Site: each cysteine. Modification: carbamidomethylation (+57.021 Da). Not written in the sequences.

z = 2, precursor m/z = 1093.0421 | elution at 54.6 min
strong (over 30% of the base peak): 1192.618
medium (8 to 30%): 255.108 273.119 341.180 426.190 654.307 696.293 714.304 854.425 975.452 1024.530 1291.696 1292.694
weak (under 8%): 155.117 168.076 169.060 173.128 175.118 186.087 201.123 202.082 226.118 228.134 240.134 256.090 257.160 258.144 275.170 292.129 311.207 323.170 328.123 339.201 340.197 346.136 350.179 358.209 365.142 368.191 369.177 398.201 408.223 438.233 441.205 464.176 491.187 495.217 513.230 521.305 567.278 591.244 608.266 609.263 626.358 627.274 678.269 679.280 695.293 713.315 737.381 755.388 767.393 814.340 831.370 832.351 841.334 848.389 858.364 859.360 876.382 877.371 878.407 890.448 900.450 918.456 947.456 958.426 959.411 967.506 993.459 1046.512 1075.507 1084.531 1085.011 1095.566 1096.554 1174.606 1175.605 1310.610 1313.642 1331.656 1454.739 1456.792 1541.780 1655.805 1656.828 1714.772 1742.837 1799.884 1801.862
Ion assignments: 275.170 -> y2 +QK | 438.233 -> y3 +Y | 567.278 -> y4 +E | 654.307 -> y5 +S | 767.393 -> y6 +L | 854.425 -> y7 +S | 967.506 -> y8 +L | 1024.530 -> y9 +G | 1095.566 -> y10 +A | 1192.618 -> y11 +P | 1291.696 -> y12 +V | 1454.739 -> y13 +Y | 1541.780 -> y14 +S | 1799.884 -> y17 +GSN | 900.450 -> y17^2 | 186.087 -> b2 +QG | 273.119 -> b3 +S | 993.459 -> b10 | 1331.656 -> b14 | 257.160 -> y2-18 | 258.144 -> y2-17 | 1174.606 -> y11-18 | 168.076 -> b2-18 | 169.060 -> b2-17 | 255.108 -> b3-18 | 256.090 -> b3-17 | 368.191 -> b4-18 | 369.177 -> b4-17 | 513.230 -> b6-17 | 627.274 -> b7-17 | 713.315 -> b8-18 | 714.304 -> b8-17 | 876.382 -> b9-18 | 877.371 -> b9-17 | 975.452 -> b10-18 | 1313.642 -> b14-18 | 1084.531 -> precursor-17^2 | 173.128 -> SI-28 internal | 201.123 -> SI internal | 202.082 -> SN internal | 226.118 -> PAG internal | 292.129 -> YQ internal | 339.201 -> PAGL internal | 346.136 -> GSNS internal | 365.142 -> NSY internal | 1175.605 -> y11-18 isotope | 1292.694 -> y12 isotope
Call: QGSIGSNSYVPAGLSLSEYQK (0.99)
Mods: none; Molecular formula: C95H149N25O34; Matched intensity: 70%; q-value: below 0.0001; Protein match: Uncharacterized protein (PTTT1_LOCUS38494, A0A8J9X6N9); Species: Phaeodactylum tricornutum; Order taken from the database: Q1-G2, G5-N7, Q20-K21

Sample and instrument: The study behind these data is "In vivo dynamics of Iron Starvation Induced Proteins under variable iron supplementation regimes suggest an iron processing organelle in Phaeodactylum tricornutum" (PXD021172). Taxon: Phaeodactylum tricornutum. Conditions of this sample: material: cells. The digest was prepared with trypsin. The instrument was Q Exactive Plus.